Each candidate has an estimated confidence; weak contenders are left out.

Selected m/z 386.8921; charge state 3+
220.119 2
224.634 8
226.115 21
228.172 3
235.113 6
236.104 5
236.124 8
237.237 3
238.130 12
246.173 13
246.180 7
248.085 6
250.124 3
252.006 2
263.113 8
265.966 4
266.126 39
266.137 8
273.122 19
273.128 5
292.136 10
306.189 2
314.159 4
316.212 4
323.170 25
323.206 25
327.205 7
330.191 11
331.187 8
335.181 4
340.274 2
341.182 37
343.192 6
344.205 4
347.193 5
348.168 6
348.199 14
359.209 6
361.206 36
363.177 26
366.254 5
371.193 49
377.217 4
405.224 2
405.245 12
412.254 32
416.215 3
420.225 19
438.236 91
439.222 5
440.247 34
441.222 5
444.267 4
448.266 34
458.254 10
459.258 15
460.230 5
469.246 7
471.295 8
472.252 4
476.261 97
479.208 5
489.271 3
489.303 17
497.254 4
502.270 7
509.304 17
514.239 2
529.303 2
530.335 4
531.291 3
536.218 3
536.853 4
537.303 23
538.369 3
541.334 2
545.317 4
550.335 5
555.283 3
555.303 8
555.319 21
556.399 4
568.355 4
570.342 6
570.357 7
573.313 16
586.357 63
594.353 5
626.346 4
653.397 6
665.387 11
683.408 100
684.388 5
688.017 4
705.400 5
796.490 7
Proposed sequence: AGHPLPPKDVK
Chance of being right: 0.99
Mass error: -1.1 ppm; Intensity explained: 57%; Bonds covered: 8 of 10; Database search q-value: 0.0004; Protein's organism: Caulobacter vibrioides; Termini: one end was not made by the enzyme; Order not fixed by the main ion series: A1-G2, V10-K11
Peaks accounted for: 683.408 -> y6 | 476.261 -> b5 | 438.236 -> PPKD internal | 586.357 -> y5 | 266.126 -> b3 | 341.182 -> PKD internal | 361.206 -> y3 | 448.266 -> a5 | 440.247 -> PKDV internal | 363.177 -> b4 | 323.206 -> PPK internal | 537.303 -> PPKDV internal | 489.303 -> y4 | 573.313 -> b6 | 238.130 -> a3 | 458.254 -> b5-H2O | 471.295 -> y4-H2O | 555.303 -> b6-H2O | 796.490 -> y7 | 246.180 -> y2 | 343.192 -> y3-H2O | 344.205 -> y9^3 | 335.181 -> a4 | 545.317 -> a6 | 228.172 -> y2-H2O | 405.224 -> GHPL internal

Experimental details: Origin (species): Caulobacter vibrioides NA1000. The sample: strain: NA1000; medium: PYE. Protein digestion was performed with trypsin. Spectra were acquired on timsTOF Pro.